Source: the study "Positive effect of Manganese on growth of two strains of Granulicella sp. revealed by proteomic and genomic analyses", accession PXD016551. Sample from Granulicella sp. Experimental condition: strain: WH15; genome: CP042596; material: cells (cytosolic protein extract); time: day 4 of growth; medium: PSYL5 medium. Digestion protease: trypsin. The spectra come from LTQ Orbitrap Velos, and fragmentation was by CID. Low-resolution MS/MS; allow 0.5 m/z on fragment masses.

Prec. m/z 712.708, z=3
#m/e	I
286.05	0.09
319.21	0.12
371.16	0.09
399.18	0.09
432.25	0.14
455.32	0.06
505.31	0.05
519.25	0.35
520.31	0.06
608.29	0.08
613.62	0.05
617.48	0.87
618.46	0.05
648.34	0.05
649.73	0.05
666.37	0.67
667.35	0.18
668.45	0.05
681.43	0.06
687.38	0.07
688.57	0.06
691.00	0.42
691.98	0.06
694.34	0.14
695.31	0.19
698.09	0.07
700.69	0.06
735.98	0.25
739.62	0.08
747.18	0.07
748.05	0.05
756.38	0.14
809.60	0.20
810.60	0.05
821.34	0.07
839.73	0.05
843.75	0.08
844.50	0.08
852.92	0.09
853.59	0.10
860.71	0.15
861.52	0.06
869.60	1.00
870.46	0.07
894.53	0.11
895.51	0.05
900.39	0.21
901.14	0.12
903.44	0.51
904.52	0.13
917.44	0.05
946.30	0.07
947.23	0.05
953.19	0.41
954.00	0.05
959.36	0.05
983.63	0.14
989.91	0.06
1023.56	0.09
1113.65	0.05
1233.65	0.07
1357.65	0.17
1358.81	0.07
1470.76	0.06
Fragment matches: y3 319.21; y4 432.25; y5 519.25; y6 666.37; y8 894.53; y9 1023.56; y11 1233.65; y11^2 617.48; y12^2 691.00; y15^2 869.60; y17^2 983.63; b3 286.05; b4 399.18; b7 756.38; b8 903.44; b10 1113.65; b12 1357.65; b13 1470.76; b13^2 735.98; b14^2 809.60; b15^2 852.92; b17^2 953.19; y6-H2O 648.34; y11-H2O^2 608.29; b16-H2O^2 900.39; a4 371.16; y5 13C 520.31; y6 13C 667.35; y8 13C 895.51; b8 13C 904.52; b12 13C 1358.81
Proposed peptide: AVDLPFLM(ox)PIEDIFSISGR [0.99]
Mods: oxidation on M8; Elemental formula: C98H154N22O29S; Monoisotopic mass: 2135.0973 Da; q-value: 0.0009